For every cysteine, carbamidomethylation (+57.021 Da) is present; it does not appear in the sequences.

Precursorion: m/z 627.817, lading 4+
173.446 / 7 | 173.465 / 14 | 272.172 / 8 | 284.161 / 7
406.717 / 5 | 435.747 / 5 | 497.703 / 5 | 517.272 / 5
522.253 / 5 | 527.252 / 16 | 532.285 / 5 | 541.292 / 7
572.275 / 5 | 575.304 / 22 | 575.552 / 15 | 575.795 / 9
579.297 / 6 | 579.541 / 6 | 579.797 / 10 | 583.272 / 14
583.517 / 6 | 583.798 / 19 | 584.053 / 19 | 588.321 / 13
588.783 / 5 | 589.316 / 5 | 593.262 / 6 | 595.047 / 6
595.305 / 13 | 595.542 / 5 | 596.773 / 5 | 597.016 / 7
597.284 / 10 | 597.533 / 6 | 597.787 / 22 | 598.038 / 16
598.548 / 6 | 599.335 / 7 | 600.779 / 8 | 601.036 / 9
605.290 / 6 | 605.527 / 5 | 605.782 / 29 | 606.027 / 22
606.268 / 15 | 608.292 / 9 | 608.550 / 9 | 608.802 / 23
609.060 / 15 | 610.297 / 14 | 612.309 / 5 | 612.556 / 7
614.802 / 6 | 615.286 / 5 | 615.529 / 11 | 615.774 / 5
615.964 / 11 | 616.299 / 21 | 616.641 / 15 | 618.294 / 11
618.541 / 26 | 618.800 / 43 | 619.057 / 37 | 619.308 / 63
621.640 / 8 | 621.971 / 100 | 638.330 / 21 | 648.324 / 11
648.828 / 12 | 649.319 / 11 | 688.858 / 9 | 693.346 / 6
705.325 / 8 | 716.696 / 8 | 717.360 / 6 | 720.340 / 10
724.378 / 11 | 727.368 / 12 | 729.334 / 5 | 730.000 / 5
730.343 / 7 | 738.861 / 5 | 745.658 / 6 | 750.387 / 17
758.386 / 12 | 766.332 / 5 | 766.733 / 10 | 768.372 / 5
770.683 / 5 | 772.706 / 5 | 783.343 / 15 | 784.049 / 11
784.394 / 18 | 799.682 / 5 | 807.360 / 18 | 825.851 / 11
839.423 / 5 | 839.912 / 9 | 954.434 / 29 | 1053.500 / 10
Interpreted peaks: 621.971 b18+++ | 638.330 y11++ | 750.387 y20+++ | 588.321 b6 | 784.049 y21+++ | 724.378 y13++ | 839.912 y15++ | 688.858 y12++ | 608.292 b12-H2O++ | 716.696 y19+++ | 705.325 b14-H2O++ | 541.292 y9++ | 522.253 b10-H2O++ | 532.285 y4 | 435.747 y7++ | 406.717 b8-H2O++
Call: TGTTARLECAATGHPNPQIAWQK (prob. 0.99)
Modifications: only the fixed ones
Monoisotopic mass: 2507.2339 Da
Intensity explained: 20%
Bond coverage: 12 of 22
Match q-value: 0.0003
Protein's organism: Mus musculus
Observed mass: 2507.239 Da

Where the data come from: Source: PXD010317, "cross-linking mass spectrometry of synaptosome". Organism of origin: Mus musculus. Cross-linking mass spectrometry with the MS-cleavable cross-linker DSSO was used to map protein-protein interactions and complex architecture in synaptosome and microsome fractions from mouse hippocampus and cerebellum. Each preparation was fractionated by strong cation exchange and the later, higher-charged fractions were analysed by LC-MS. Recorded for this sample: run type: fraction series; strain: C57BL/6; material: cerebellum; extract: synaptosome fraction; treatment: DSSO cross-linking; fraction: SCX fraction 19. The proteins underwent trypsin digestion. MS/MS on LTQ Orbitrap Elite, fragmentation by CID.